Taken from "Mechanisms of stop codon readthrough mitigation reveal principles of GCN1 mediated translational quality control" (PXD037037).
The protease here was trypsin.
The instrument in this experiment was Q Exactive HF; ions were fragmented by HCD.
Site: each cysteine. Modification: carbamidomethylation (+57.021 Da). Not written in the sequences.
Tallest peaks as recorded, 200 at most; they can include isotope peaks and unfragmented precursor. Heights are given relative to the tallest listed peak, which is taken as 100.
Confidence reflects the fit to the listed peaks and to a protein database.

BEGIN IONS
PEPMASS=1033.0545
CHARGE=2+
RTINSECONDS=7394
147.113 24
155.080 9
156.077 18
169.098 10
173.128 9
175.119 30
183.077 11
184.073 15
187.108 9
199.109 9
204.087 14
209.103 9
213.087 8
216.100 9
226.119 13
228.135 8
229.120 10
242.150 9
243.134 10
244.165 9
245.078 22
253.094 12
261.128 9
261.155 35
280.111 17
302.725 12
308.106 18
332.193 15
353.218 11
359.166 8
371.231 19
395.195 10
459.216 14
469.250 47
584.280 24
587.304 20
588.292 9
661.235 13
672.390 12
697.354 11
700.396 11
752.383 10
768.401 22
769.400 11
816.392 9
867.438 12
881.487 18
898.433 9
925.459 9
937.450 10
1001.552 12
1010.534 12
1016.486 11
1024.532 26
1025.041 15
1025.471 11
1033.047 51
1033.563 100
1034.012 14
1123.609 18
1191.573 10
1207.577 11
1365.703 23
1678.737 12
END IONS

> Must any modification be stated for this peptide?
The answer is no.

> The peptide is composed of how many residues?
The peptide has 18 residues.

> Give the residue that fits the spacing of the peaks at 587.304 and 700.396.
The peaks are 113.092 apart, matching leucine or isoleucine (L/I) with residue mass 113.084.

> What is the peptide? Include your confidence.
  KLETDINQLEIALDHANK | 0.99

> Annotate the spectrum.
y1 +K: 147.11
y2 +N: 261.16
y3 +A: 332.19
y4 +H: 469.25
y5 +D: 584.28
y6 +L: 697.35
y7 +A: 768.40
y8 +I: 881.49
y9 +E: 1010.53
y10 +L: 1123.61
y12 +NQ: 1365.70
b3 +KLE: 371.23
b5 +TD: 587.30
b6 +I: 700.40
b3-H2O: 353.22
b8-NH3: 925.46
a6: 672.39
precursor-NH3++: 1024.53
precursor++: 1033.05
HA internal: 209.10
IN internal: 228.14
DI internal: 229.12
QL internal: 242.15
LE internal: 243.13
DH internal: 253.09
y7 M+1: 769.40
precursor-NH3++ M+1: 1025.04

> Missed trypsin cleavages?
1, on the C-terminal side of K1.

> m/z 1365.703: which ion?
It is y12 at m/z 1365.703: the last 12 residues (NQLEIALDHANK), charge 1+.

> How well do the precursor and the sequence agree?
With a calculated m/z of 1033.0498, the error comes to +4.5 ppm.

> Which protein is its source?
Myosin-1 (myo-1, P02567, Caenorhabditis elegans), residues 1624 to 1641.